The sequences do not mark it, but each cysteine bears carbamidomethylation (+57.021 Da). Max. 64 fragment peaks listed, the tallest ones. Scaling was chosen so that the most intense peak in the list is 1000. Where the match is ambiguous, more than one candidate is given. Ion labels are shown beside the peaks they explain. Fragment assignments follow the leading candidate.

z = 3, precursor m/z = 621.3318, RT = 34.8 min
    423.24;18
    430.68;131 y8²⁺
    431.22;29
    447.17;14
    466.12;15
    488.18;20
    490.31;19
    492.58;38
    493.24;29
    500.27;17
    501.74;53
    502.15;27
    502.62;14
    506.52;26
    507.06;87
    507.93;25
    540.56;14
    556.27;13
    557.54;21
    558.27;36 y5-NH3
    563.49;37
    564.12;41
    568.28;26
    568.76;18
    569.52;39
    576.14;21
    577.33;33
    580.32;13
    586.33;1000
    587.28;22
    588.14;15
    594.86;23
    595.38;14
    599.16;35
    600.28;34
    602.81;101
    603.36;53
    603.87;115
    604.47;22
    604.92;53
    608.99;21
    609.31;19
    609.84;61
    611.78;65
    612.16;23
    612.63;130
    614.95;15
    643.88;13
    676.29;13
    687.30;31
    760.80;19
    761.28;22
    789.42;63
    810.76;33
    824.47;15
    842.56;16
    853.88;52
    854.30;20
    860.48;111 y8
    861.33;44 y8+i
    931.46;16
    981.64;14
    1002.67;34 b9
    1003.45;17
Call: LKYPLTQSAPSTQNSAR - 99%
Modifications: none
Bonds covered: 1 of 16
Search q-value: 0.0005
From protein: Dem-like protein (At4g33400, Q9SZB7)
Residues: 75-91

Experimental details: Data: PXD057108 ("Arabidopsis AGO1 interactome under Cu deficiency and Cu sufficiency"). Sample origin: Arabidopsis thaliana. Sample details: strain: Col-0; material: seedlings; time: 12 days growth; extract: Strep-Tactin affinity purification of TST-AGO1 complexes. Proteolysis: trypsin. Recorded with CID fragmentation (instrument: Orbitrap Fusion). Fragment masses are of low resolution, good to about 0.5 m/z.